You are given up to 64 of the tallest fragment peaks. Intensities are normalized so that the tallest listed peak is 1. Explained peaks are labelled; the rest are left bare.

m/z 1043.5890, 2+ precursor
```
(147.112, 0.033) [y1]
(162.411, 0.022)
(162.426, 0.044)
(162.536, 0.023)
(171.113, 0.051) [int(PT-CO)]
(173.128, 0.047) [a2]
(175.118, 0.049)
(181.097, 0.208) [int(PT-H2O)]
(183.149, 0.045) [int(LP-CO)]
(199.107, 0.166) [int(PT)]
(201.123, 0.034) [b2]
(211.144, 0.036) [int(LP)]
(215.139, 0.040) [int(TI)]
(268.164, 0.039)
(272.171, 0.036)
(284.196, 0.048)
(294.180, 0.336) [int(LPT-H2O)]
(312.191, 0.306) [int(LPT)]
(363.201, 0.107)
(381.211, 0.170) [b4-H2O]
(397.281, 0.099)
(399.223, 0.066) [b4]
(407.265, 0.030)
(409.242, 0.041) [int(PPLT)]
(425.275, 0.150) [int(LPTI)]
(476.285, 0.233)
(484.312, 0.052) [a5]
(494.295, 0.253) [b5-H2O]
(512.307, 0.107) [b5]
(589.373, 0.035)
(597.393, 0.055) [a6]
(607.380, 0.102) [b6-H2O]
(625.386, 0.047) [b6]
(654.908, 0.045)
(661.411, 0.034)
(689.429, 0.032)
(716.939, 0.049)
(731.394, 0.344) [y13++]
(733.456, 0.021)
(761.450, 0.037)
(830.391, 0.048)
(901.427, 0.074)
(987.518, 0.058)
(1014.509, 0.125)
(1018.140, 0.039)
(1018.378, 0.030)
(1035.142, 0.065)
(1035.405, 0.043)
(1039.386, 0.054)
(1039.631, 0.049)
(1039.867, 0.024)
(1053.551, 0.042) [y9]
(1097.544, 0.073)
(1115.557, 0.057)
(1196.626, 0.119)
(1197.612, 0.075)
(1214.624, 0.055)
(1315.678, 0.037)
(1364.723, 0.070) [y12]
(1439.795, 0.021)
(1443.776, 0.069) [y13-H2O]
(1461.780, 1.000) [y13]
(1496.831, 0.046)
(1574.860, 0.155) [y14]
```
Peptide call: SLPTILPPLTYEEALTVTK - probable
Precursor mass error: +1.2 ppm
Intensity explained: 66%
Cleavages seen: 7 of 18
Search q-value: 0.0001
Residues the ladder does not order: S1-L2, P3-T4, P8-T10, Y11-T18

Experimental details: The biological material was derived from Moorella thermoacetica ATCC 39073. Conditions of this sample: strain: ATCC 39073; material: spores; treatment: sporulation at 55 °C; medium: meat liver agar; extract: total spore protein extract. Digest: trypsin. The spectra come from Exactive Plus, and fragmentation was by HCD.